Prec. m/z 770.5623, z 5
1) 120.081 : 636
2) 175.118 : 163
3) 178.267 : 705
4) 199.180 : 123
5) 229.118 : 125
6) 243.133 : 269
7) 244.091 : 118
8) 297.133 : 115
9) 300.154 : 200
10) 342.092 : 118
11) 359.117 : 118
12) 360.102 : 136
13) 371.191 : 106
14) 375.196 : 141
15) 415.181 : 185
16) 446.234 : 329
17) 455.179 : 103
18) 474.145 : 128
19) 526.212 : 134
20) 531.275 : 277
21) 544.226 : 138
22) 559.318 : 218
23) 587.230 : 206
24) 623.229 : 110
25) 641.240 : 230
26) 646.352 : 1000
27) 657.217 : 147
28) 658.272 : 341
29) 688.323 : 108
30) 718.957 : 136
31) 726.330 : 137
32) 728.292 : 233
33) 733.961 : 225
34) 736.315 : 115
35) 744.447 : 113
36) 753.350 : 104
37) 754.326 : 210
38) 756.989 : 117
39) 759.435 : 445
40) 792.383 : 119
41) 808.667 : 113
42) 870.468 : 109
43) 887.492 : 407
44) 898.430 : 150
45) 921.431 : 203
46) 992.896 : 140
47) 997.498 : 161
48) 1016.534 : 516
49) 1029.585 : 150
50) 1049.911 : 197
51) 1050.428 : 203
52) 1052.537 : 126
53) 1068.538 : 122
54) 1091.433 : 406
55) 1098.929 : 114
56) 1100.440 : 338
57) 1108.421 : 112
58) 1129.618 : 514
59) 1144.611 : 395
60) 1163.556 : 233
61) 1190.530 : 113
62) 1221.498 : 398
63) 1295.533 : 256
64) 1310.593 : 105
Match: unassigned

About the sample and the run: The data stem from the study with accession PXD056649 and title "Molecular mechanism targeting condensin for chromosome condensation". Biological source: Saccharomyces cerevisiae. Sample details: material: recombinant Sgo1 (350-590) with Ycg1 (6-932, delta 499-555)-Brn1 (384-529); treatment: BS3 crosslinking; extract: gel band, trypsin digest. The proteins had been digested by trypsin. The instrument was Orbitrap Fusion Lumos.